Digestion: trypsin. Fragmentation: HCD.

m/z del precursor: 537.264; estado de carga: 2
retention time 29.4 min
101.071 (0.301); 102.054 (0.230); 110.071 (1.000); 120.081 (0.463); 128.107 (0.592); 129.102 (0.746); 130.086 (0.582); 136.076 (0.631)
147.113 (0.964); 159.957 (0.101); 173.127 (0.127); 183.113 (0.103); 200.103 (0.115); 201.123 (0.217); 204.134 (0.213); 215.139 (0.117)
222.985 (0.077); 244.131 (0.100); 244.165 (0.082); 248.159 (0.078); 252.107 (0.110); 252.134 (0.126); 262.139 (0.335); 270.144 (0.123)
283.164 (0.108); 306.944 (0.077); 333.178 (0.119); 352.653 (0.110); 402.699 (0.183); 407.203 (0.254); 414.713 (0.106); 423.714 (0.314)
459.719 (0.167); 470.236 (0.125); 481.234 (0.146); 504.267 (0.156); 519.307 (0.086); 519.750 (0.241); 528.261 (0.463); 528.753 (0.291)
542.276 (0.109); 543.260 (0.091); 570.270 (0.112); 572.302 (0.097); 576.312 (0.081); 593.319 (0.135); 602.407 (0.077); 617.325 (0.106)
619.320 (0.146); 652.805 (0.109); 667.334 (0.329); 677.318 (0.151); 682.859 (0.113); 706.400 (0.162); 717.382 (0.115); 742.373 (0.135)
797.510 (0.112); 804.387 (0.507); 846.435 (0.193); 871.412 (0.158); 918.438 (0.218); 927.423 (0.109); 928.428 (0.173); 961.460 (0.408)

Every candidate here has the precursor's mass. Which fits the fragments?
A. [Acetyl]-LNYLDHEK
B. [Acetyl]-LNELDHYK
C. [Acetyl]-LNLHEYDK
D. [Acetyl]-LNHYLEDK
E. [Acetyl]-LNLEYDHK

Choice D, [Acetyl]-LNHYLEDK.

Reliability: 0.99
Peak identities: immonium E 102.054; immonium H 110.071; a(1) 128.107; y(1)-H2O 129.102; y(1)-NH3 130.086; immonium Y 136.076; y(1) 147.113; y(2)-H2O 244.131; int(NH) 252.107; b(2)-H2O 252.134; y(2) 262.139; b(2) 270.144; b(5)-H2O++ 333.178; y(6)++ 402.699; b(3) 407.203; y(7)++ 459.719; y(4) 504.267; p-H2O++ 528.261; p-NH3++ 528.753; a(4) 542.276; int(HYLE) 543.260; b(4) 570.270; y(5) 667.334; y(6) 804.387; y(7) 918.438; b(7) 927.423